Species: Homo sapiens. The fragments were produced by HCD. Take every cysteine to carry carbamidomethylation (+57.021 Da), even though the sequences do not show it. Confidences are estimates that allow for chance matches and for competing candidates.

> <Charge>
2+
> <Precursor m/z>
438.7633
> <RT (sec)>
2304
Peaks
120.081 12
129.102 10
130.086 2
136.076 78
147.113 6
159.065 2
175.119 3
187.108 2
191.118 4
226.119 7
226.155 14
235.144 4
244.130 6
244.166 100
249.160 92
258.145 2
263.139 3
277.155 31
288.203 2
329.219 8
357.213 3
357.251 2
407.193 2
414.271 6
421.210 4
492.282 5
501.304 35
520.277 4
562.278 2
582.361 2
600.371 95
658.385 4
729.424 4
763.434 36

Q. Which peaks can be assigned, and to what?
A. 147.11 y1 +K; 244.17 y2 +P; 357.25 y3 +L; 414.27 y4 +G; 501.30 y5 +S; 600.37 y6 +V; 763.43 y7 +Y; 277.16 b2 +LY; 520.28 b5 +VSG; 129.10 y1-H2O; 130.09 y1-NH3; 226.16 y2-H2O; 582.36 y6-H2O; 249.16 a2; 492.28 a5; 187.11 internal VS; 226.12 internal VSG-H2O; 235.14 internal YV-CO; 244.13 internal VSG; 258.15 internal SGL; 263.14 internal YV; 357.21 internal VSGL; 407.19 internal YVSG; 136.08 imm(Y)

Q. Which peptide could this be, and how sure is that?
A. LYVSGLPK [almost certain, 99%]